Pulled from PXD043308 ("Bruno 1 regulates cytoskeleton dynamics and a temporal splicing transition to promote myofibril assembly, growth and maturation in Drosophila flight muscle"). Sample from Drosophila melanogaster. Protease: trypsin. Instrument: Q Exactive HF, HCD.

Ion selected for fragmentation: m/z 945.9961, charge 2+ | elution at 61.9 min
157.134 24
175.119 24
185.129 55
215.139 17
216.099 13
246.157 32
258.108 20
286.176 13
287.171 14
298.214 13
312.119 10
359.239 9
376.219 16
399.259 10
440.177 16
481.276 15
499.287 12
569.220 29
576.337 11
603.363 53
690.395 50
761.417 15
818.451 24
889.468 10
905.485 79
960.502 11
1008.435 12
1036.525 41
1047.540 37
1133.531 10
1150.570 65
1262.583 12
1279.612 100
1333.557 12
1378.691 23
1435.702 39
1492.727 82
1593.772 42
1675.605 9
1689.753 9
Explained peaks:
175.12 y1
246.16 y2
359.24 y3
603.36 y5
690.40 y6
818.45 y7
905.49 y8
1036.53 y9
1150.57 y10
1279.61 y11
1378.69 y12
1435.70 y13
1492.73 y14
1593.77 y15
185.13 b2
298.21 b3
399.26 b4
1262.58 y11-NH3
157.13 a2
215.14 internal LT
216.10 internal SQ
286.18 internal ALT
Top candidate: IALTGGVENMSQSPFIAR (high, 99%)
Formula: C82H135N23O26S
Theoretical neutral mass: 1889.9669 Da
Precursor error: +5.7 ppm
Explained intensity: 75%
Backbone bonds with an ion: 15 of 17
Protein: HL08109p (Acaa, Q9VL70)
Location: 115-132
Residues whose order the peaks leave open: I1-A2, P14-F15